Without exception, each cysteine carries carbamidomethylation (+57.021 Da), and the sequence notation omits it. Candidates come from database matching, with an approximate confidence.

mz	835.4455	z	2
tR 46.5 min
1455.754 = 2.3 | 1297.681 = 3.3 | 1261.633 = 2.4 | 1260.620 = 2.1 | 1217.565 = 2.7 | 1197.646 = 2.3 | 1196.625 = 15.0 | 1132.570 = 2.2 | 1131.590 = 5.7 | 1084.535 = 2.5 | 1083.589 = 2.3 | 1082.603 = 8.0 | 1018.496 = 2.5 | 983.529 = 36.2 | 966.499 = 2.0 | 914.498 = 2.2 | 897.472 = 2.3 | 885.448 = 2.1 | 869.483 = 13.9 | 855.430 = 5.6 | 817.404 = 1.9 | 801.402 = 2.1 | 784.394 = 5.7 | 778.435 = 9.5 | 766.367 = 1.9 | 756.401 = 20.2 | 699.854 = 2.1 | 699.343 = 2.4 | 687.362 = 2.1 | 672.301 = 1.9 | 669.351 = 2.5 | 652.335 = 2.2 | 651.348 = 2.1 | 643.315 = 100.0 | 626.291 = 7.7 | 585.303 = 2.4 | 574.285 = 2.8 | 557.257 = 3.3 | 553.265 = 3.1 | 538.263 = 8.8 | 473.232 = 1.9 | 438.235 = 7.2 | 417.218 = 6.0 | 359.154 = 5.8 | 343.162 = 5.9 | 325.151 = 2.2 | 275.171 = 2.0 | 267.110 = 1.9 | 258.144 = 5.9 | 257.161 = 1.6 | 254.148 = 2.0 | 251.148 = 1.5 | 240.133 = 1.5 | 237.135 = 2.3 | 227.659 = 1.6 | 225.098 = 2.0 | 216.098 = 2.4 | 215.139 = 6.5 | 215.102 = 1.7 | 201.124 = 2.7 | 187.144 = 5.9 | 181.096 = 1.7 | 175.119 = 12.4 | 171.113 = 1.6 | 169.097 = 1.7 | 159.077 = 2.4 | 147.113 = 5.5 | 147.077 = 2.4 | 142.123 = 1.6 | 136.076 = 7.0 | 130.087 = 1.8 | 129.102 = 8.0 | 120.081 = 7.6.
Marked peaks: 159.077 -> int TG; 175.119 -> y1; 187.144 -> a2; 215.139 -> b2; 216.098 -> int TN; 254.148 -> b3-H2O; 417.218 -> y3; 626.291 -> y5-NH3; 643.315 -> y5; 669.351 -> b7-H2O; 687.362 -> b7; 756.401 -> y6; 784.394 -> b8-NH3; 801.402 -> b8; 869.483 -> y7; 897.472 -> b9-NH3; 914.498 -> b9; 966.499 -> y8-NH3; 983.529 -> y8; 1082.603 -> y9; 1196.625 -> y10; 1297.681 -> y11; 1455.754 -> y13
Candidates: {"ITGTTNVNLIPENQR": "99%"}
Backbone bonds with an ion: 10 of 14
Protein match: Flp pilus assembly protein CpaB (MXAN_4652, Q1D3F5)
Species: Myxococcus xanthus
Measured neutral mass: 1668.876 Da

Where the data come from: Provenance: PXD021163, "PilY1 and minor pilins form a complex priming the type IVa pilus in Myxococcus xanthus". Source species: Myxococcus xanthus DK 1622. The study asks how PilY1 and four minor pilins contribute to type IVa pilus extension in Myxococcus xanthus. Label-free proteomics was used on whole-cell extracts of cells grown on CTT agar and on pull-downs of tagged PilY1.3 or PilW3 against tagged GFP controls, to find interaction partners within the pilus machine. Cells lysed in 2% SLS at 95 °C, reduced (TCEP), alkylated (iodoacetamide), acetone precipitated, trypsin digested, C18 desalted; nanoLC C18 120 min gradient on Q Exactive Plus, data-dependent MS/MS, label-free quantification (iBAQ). Conditions of this sample: strain: DK1622 derivative. Digested with trypsin.